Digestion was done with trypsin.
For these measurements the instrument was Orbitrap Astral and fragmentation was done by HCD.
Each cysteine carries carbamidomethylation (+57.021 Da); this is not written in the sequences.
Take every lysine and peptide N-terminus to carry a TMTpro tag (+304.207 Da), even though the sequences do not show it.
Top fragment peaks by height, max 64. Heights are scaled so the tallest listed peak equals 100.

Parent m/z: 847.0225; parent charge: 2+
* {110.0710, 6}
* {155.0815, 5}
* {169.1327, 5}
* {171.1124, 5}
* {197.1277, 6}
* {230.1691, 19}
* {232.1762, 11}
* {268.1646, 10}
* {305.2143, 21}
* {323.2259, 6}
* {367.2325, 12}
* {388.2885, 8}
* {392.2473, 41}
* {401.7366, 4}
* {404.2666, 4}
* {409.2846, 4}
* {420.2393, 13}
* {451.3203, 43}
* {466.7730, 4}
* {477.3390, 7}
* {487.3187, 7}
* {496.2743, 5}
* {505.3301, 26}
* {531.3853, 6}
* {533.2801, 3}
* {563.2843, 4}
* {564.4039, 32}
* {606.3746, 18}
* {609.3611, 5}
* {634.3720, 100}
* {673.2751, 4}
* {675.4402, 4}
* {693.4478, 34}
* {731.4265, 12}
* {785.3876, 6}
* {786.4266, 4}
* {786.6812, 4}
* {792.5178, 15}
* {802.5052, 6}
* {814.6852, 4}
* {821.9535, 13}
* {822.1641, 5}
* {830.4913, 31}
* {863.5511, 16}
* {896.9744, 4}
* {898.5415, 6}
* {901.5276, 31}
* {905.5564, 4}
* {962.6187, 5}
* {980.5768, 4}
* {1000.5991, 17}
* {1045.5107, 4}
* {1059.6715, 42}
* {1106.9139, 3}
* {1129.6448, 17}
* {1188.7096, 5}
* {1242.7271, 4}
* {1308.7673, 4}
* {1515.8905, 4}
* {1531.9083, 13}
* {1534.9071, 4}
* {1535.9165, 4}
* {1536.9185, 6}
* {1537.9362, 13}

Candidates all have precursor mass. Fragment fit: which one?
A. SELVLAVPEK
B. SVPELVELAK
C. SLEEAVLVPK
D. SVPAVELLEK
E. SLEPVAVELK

E

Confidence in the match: 0.99
Interpreted peaks:
634.3720 → b3
451.3203 → y1
1059.6715 → y7
392.2473 → b1
693.4478 → y3
564.4039 → y2
830.4913 → b5
901.5276 → b6
505.3301 → b2
305.2143 → intact tag
606.3746 → a3
1129.6448 → b8
1000.5991 → b7
863.5511 → y5
792.5178 → y4
731.4265 → b4
367.2325 → int PVAV
268.1646 → int PVA
487.3187 → b2-H2O
477.3390 → a2
197.1277 → int PV
962.6187 → y6
609.3611 → int PVAVEL
169.1327 → int PV-CO
1188.7096 → y8
496.2743 → int PVAVE
171.1124 → int VA
1242.7271 → b9
675.4402 → y3-H2O